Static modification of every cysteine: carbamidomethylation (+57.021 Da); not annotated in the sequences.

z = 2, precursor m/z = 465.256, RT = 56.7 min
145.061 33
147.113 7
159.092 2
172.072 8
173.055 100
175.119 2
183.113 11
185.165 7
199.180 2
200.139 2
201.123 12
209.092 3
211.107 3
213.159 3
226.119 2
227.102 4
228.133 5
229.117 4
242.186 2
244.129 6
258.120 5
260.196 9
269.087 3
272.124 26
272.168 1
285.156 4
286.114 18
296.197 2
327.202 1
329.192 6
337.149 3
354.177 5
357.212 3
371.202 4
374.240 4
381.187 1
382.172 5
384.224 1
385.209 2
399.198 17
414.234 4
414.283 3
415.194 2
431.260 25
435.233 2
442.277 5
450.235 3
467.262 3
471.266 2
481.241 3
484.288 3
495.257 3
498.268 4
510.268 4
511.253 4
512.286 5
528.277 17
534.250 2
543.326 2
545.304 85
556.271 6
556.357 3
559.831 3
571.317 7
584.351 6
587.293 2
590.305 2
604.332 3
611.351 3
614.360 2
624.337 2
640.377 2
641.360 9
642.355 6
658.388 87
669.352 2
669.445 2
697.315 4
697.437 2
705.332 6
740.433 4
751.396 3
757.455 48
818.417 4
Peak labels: y1+ +K at 147.113; y2+ +I at 260.196; y3+ +N at 374.240; y4+ +G at 431.260; y5+ +N at 545.304; y6+ +I at 658.388; y7+ +V at 757.455; b1+ +[Carbamyl]-E at 173.055; b2+ +V at 272.124; b3+ +I at 385.209; b5+ +NG at 556.271; y2-H2O+ at 242.186; y4-NH3+ at 414.234; y5-NH3+ at 528.277; y6-NH3+ at 641.360; y7-NH3+ at 740.433; b4-H2O+ at 481.241; a1+ at 145.061; a2+ at 244.129; a3+ at 357.212; int(NG) at 172.072; int(VI-CO) at 185.165; int(IN-CO) at 200.139; int(VI) at 213.159; int(IN) at 228.133; int(ING) at 285.156; int(NGN) at 286.114; int(VIN) at 327.202; int(VING) at 384.224; int(INGN) at 399.198
Proposed peptide: [Carbamyl]-EVINGNIK (very strong)
Mods: carbamylation on the N-terminus; Chemical formula: C39H68N12O14; Theoretical neutral mass: 928.4978 Da; Taxon: Homo sapiens; Neutral mass: 928.497 Da; Order taken from the database: none

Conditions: The sample analysed here came from Homo sapiens. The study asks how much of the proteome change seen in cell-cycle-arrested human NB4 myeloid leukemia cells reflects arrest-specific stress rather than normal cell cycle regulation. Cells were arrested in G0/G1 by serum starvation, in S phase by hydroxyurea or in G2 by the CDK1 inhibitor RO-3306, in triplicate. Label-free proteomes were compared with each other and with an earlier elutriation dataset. Experimental condition: strain: NB4; material: cells; medium: RPMI-1640; method: label-free nanoLC-MS/MS, Q Exactive, Top10 HCD. Cleavage enzyme: trypsin. Fragmentation was done with HCD.